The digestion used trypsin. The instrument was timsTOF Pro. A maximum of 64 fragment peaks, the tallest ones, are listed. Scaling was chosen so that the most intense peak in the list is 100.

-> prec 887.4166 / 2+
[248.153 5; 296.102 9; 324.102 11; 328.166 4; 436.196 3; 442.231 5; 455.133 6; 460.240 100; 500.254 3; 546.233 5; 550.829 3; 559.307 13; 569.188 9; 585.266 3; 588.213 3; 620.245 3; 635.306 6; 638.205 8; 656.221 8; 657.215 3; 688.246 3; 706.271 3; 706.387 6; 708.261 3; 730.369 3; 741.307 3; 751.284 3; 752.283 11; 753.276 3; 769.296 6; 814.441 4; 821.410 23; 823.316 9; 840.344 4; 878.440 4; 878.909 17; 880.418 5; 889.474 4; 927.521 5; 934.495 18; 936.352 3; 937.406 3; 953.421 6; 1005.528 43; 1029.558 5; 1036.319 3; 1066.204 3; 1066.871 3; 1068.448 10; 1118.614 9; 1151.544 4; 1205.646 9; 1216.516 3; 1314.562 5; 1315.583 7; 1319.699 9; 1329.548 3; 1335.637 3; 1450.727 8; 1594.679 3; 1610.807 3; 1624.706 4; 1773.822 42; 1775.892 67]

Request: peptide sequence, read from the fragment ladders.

Precursor m/z 887.4166 at 2+ works out to 1772.819 Da neutral mass.

y ladder as read from the C-terminus, with water plus a proton (19.018) as the base:
y? 460.240: +441.222 = an unread stretch
y? 559.307: +99.067 = V
y? 706.387: +147.080 = F
y? 821.410: +115.023 = D
y? 934.495: +113.085 = L/I
y? 1005.528: +71.033 = A
y? 1118.614: +113.086 = L/I
y? 1205.646: +87.032 = S
y? 1319.699: +114.053 = N
y? 1450.727: +131.028 = M
Between the last y ion and the whole peptide (MH+): 323.10 = a gap (could be C(+57.02) + Y, in either order)

Starting from a proton (1.007), the b series reads from the N-terminus:
b2 324.102: +323.095 = a gap (could be C(+57.02) + Y, in either order)
b3 455.133: +131.031 = M
b4 569.188: +114.055 = N
b5 656.221: +87.033 = S
b6 769.296: +113.075 = L/I
b7 840.344: +71.048 = A
b8 953.421: +113.077 = L/I
b9 1068.448: +115.027 = D

These steps get as far as [323.095 Da]MNSLALDFV[441.222 Da], leaving the gaps open. Leu and Ile weigh the same, so both are written L.

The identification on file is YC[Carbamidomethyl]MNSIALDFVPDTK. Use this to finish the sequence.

323.095 = YC[Carbamidomethyl] (calculated 323.094)
441.222 = PDTK (calculated 441.222)
Its calculated mass is 1772.811 Da, and the precursor gives 1772.819.

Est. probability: 99%
Assignments:
460.240	y4
559.307	y5
706.387	y6
821.410	y7
934.495	y8
1005.528	y9
1118.614	y10
1205.646	y11
1319.699	y12
1450.727	y13
324.102	b2
455.133	b3
569.188	b4
656.221	b5
769.296	b6
840.344	b7
953.421	b8
1068.448	b9
1314.562	b11
442.231	y4-H2O
638.205	b5-H2O
751.284	b6-H2O
752.283	b6-NH3
823.316	b7-NH3
296.102	a2
741.307	a6
878.909	precursor-NH3++
1773.822	precursor